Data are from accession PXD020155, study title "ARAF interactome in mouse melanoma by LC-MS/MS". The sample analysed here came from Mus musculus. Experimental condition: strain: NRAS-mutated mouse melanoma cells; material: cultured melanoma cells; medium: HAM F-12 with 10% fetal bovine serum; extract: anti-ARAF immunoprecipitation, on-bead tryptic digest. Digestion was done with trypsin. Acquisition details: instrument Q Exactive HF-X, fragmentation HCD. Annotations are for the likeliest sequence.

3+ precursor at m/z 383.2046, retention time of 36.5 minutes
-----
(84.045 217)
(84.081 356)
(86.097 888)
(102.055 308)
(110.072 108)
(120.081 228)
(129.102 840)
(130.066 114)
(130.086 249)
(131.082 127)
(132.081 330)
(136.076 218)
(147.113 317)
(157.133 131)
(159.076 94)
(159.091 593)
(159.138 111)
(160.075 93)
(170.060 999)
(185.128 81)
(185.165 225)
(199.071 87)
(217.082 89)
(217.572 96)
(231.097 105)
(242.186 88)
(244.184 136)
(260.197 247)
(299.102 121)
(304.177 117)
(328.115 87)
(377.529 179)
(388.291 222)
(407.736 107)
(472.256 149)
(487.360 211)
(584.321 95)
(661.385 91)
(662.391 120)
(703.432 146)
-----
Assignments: 84.045 (immonium E-18), 84.081 (immonium K-17), 86.097 (immonium L/I), 102.055 (immonium E), 129.102 (y1-18), 130.086 (y1-17), 147.113 (y1), 159.091 (immonium W), 242.186 (y2-18), 244.184 (y4^2), 260.197 (y2), 377.529 (precursor-17^3), 388.291 (y3), 407.736 (y7-18^2), 472.256 (y8-18^2), 487.360 (y4), 703.432 (y6)
Suggested sequence: WEESEVKLK
Estimated confidence: near certain
Chemical formula: C52H82N12O17
Calculated monoisotopic mass: 1146.5921 Da
Explained intensity: 58%
Protein match: AHNAK nucleoprotein (Ahnak, E9Q616)
Protein positions: 5473-5481
Taxon: Mus musculus
Order not fixed by the main ion series: W1-E3, S4-E5